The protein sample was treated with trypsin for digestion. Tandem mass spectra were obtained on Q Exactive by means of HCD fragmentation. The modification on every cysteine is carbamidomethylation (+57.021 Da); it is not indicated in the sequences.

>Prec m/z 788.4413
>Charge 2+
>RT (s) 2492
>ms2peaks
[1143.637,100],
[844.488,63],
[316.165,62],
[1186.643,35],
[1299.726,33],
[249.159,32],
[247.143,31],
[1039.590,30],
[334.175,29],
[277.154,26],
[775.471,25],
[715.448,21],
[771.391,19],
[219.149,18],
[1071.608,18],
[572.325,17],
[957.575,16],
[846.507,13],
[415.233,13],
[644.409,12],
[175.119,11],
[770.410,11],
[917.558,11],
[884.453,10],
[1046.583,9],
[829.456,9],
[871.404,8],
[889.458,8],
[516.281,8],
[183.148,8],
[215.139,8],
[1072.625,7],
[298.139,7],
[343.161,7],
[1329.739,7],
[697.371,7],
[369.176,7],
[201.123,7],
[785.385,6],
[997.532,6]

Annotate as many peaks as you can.
175.119 [y1], 249.159 [a2], 277.154 [b2], 343.161 [int LDN], 644.409 [y6], 715.448 [y7], 844.488 [y8], 957.575 [y9], 1071.608 [y10], 1186.643 [y11], 1299.726 [y12]

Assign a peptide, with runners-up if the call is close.
  IYLDNIEASVAVLR, 0.99

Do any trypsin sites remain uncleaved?
None present.

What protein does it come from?
Uncharacterized protein LOC104230414 (LOC104230414, A0A1U7X4X5, Nicotiana sylvestris), residues 467 to 480; number of other genes with the same peptide: 1.